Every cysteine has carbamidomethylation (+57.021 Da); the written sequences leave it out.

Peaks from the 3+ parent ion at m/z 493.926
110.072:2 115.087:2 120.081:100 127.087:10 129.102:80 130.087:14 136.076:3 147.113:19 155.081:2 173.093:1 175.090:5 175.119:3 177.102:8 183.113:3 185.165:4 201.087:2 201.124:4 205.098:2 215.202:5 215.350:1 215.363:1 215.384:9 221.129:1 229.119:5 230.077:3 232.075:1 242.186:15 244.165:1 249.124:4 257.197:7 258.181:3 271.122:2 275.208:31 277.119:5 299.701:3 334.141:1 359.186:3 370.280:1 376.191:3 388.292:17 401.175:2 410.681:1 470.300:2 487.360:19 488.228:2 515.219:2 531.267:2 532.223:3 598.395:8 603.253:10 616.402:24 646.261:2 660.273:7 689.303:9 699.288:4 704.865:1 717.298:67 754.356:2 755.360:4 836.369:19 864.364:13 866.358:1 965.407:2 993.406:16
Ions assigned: 147.113 is y1 +K, 275.208 is y2 +K, 388.292 is y3 +I, 487.360 is y4 +V, 616.402 is y5 +E, 704.865 is y12^2+, 359.186 is b3 +AMR, 488.228 is b4 +E, 603.253 is b5 +D, 660.273 is b6 +G, 717.298 is b7 +G, 864.364 is b8 +F, 993.406 is b9 +E, 129.102 is y1-H2O, 130.087 is y1-NH3, 257.197 is y2-H2O, 258.181 is y2-NH3, 370.280 is y3-H2O, 598.395 is y5-H2O, 299.701 is y5-H2O^2+, 699.288 is b7-H2O, 175.090 is a2, 689.303 is a7, 836.369 is a8, 965.407 is a9, 177.102 is internal GF-CO, 201.124 is internal EV-CO, 205.098 is internal GF, 229.119 is internal EV, 230.077 is internal DGG, 242.186 is internal IK, 249.124 is internal FE-CO, 277.119 is internal FE, 334.141 is internal GFE, 401.175 is internal RED, 120.081 is immonium F
Assignment: AMREDGGFEVIKK
Posterior probability: 0.99
Chemical formula: C64H106N18O20S
Calculated monoisotopic mass: 1478.7551 Da
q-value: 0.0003
Protein: Glutamine synthetase (LOC100842712, I1J2T4)
Organism: Brachypodium distachyon
Precursor neutral mass: 1478.756 Da
Order not fixed by the main ion series: M2-R3

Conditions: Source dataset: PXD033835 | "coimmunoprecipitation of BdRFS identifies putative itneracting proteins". Sample species: Brachypodium distachyon. The sample: material: leaf; health: healthy; extract: co-immunoprecipitation eluate, in-gel trypsin digest. Protease used: trypsin. Spectra from Q Exactive HF. Processing: isotope clusters collapsed and converted to charge 1; other peaks left as measured.